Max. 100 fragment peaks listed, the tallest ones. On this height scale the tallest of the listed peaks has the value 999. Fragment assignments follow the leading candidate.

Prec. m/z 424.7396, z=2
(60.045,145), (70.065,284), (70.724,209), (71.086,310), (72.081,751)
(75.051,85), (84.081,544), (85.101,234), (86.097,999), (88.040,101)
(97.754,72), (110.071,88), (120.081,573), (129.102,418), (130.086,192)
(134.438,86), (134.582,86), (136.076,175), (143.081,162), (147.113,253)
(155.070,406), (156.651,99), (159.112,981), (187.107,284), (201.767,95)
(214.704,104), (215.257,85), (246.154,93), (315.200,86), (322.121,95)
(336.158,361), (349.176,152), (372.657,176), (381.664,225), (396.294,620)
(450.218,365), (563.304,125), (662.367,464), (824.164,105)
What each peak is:
147.113: y1
450.218: y4
563.304: y5
662.367: y6
187.107: b2
129.102: y1-H2O
130.086: y1-NH3
60.045: a1
159.112: a2
72.081: Imm-V
84.081: Imm-K-NH3
86.097: Imm-L/I
88.040: Imm-D
Shortlist:
1. SVVLTSDK | 99%
Molecular formula: C36H65N9O14
Mass error: -0.5 ppm
Bond coverage: 4 of 7
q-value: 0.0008
Organism: Flavobacterium johnsoniae
Order taken from the database: S1-V2, T5-D7

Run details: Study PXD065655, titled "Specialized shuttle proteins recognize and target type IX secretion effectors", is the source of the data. Sample source (organism): Flavobacterium johnsoniae. Experimental condition: strain: CJ1827 (streptomycin-resistant derivative of ATCC 17061); material: cell lysate; medium: Casitone Yeast Extract (CYE); extract: anti-GFP co-immunoprecipitation after DSSO cross-linking. The proteins were cleaved with trypsin. The measurements were made on Q Exactive Plus. Charge deconvolution was applied to those fragments whose charge was readable.